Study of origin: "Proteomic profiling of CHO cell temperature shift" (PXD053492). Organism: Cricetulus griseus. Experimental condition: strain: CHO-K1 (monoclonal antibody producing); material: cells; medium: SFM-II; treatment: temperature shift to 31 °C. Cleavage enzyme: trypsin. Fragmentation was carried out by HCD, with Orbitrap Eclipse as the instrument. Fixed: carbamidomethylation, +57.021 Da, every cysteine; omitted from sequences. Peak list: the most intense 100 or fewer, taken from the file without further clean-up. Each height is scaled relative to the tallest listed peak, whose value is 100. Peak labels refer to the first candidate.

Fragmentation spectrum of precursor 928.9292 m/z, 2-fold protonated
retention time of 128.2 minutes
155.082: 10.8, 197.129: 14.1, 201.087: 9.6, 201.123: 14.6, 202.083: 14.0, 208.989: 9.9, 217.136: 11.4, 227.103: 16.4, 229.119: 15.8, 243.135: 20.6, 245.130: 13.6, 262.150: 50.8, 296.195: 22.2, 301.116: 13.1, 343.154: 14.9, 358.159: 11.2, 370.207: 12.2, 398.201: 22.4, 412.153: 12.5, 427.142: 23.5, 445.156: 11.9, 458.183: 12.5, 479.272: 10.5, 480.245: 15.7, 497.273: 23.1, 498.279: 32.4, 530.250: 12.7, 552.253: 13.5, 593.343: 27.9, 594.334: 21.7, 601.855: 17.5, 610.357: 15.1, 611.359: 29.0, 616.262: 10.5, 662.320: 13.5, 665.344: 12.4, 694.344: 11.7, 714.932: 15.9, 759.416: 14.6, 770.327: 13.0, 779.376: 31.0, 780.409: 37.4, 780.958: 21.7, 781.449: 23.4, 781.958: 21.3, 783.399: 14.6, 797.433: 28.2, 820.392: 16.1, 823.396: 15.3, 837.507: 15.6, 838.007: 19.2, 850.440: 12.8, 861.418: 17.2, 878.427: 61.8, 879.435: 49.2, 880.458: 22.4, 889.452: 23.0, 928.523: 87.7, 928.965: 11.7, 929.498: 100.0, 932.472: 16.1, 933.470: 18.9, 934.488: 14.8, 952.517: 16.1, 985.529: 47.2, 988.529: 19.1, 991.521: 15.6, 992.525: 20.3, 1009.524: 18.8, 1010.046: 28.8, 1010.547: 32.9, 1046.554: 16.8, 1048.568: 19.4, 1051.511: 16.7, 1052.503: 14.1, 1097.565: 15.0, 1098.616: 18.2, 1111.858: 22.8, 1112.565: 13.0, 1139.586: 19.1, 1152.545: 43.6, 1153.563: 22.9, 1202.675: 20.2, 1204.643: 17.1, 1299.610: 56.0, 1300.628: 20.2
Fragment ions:
- b2, 201.09
- b4-H2O, 427.14
- b4, 445.16
- y6, 694.34
- y14-NH3++, 820.39
- y7, 823.40
- y9, 1051.51
- y10, 1152.55
- y11, 1299.61
Top hit: EAEDLFTDLENTFQGK (90%)
Cleavages seen: 7 of 15
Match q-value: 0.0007
From protein: Gamma-tubulin complex component 3 (Tubgcp3, G3HK64)
Residues: 516-531
Protein's organism: Cricetulus griseus
Measured neutral mass: 1855.844 Da
Order not shown by the fragments: E1-A2, E3-D4, D8-L9, N11-K16